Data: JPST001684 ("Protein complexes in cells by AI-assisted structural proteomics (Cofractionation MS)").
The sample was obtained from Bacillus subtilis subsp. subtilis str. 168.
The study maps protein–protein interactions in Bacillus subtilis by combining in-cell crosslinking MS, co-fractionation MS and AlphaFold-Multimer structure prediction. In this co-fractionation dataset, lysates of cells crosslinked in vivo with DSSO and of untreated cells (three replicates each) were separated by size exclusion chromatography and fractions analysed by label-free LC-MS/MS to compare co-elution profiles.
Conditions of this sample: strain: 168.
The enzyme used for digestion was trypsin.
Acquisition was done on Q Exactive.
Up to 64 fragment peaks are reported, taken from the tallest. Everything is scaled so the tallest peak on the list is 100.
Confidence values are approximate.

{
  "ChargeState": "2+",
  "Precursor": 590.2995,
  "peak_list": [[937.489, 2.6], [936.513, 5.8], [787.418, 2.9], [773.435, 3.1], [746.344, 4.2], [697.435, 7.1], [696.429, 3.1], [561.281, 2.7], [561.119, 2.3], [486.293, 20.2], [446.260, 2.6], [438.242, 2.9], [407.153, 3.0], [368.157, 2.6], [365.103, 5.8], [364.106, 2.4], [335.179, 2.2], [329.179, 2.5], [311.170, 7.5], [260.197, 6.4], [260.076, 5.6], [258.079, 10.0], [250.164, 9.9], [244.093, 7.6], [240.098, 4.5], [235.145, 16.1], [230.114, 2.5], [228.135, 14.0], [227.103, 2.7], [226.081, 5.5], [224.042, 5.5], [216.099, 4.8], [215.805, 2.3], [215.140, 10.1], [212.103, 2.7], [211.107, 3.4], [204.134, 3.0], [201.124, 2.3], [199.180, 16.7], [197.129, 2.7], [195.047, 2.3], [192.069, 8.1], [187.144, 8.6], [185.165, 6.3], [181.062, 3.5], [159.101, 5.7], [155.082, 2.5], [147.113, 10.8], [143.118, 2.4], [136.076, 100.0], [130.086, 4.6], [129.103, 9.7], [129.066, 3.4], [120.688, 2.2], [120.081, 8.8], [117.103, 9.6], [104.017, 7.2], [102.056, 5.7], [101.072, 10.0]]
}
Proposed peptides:
- NEYVLDIQ(+0.98)GK, about even
What each peak is: 147.113 = y1, 204.134 = y2, 446.260 = y4, 561.281 = y5, 773.435 = y7, 936.513 = y8, 244.093 = b2, 407.153 = b3, 129.103 = y1-H2O, 130.086 = y1-NH3, 329.179 = y6-NH3^2, 226.081 = b2-H2O, 216.099 = a2, 102.056 = E immonium, 136.076 = Y immonium